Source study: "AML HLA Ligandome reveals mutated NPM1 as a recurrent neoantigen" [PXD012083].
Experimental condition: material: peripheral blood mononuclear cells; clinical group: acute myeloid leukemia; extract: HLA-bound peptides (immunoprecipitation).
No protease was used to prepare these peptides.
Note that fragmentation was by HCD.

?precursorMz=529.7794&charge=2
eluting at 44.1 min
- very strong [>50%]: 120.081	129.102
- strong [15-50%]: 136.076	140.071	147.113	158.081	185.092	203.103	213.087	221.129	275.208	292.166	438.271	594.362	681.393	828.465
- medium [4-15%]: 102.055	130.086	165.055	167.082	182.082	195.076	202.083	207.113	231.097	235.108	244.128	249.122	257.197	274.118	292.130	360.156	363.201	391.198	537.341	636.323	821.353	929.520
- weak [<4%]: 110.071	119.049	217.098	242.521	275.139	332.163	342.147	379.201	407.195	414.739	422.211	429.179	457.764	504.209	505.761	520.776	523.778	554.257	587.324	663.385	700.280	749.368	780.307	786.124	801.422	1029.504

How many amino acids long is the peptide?
It has 9 residues.

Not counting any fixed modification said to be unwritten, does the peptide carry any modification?
The answer is no.

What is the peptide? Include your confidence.
1. ETFSGVYKK (prob. 0.99)

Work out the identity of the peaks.
102.06 -> a(1)+; 120.08 -> imm(F); 129.10 -> y(1)-H2O+; 130.09 -> y(1)-NH3+; 136.08 -> imm(Y); 147.11 -> y(1)+; 203.10 -> a(2)+; 207.11 -> internal FS-CO; 213.09 -> b(2)-H2O+; 217.10 -> internal FS-H2O; 221.13 -> internal TF-CO; 231.10 -> b(2)+; 235.11 -> internal FS; 244.13 -> internal SGV; 249.12 -> internal TF; 257.20 -> y(2)-H2O+; 274.12 -> internal FSG-H2O; 275.21 -> y(2)+; 292.13 -> internal FSG; 292.17 -> internal YK; 360.16 -> b(3)-H2O+; 391.20 -> internal FSGV; 407.20 -> internal SGVY; 414.74 -> y(7)++; 438.27 -> y(3)+; 504.21 -> b(5)-H2O+; 520.78 -> parent-H2O++; 537.34 -> y(4)+; 594.36 -> y(5)+; 663.39 -> y(6)-H2O+; 681.39 -> y(6)+; 828.47 -> y(7)+; 929.52 -> y(8)+